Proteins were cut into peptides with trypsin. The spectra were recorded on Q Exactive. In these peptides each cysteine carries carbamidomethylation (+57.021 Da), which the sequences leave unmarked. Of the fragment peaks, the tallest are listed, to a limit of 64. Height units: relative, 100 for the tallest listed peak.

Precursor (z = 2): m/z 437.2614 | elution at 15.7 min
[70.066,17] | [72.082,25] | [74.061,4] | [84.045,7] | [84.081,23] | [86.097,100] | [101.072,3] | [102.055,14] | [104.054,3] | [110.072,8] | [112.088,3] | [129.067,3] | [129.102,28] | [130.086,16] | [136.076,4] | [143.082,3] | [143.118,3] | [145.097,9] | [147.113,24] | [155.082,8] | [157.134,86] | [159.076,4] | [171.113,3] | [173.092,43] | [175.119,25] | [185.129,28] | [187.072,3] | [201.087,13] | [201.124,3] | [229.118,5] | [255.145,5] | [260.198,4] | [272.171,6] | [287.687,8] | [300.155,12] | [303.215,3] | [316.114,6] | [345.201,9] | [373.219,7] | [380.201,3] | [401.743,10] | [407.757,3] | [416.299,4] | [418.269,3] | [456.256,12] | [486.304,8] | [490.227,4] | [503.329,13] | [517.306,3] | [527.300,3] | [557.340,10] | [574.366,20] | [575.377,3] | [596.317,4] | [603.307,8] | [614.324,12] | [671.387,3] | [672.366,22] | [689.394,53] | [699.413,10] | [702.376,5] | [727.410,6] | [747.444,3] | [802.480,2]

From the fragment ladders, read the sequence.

The precursor at m/z 437.2614 with charge 2+ has a neutral mass of 872.508 Da.

y ions, from the C-terminus, starting at water plus a proton (19.018):
y1 175.119: +156.101 = R
y2 303.215: +128.096 = K
y3 416.299: +113.084 = L/I
y4 503.329: +87.030 = S
y5 574.366: +71.037 = A
y6 689.394: +115.028 = D
y7 802.480: +113.086 = L/I
Last y ion to whole peptide (MH+): 71.04 = A

Here is the b series, read from the N-terminus and starting from a proton (1.007):
b2 185.129: +184.122 = a gap consistent with A + L/I
b3 300.155: +115.026 = D

Matched peptide: ALDASLKR. Calculated mass: 872.508 Da. Telling L from I takes more than these masses.

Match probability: 0.99
Assignments: 175.119 y1; 303.215 y2; 416.299 y3; 503.329 y4; 574.366 y5; 287.687 y5²⁺; 689.394 y6; 345.201 y6²⁺; 802.480 y7; 401.743 y7²⁺; 185.129 b2; 300.155 b3; 486.304 y4-NH3; 557.340 y5-NH3; 671.387 y6-H2O; 672.366 y6-NH3; 157.134 a2; 159.076 int(AS); 187.072 int(DA); 201.124 int(SL); 229.118 int(LD); 84.081 K-NH3 immonium; 86.097 L/I immonium; 112.088 R-NH3 immonium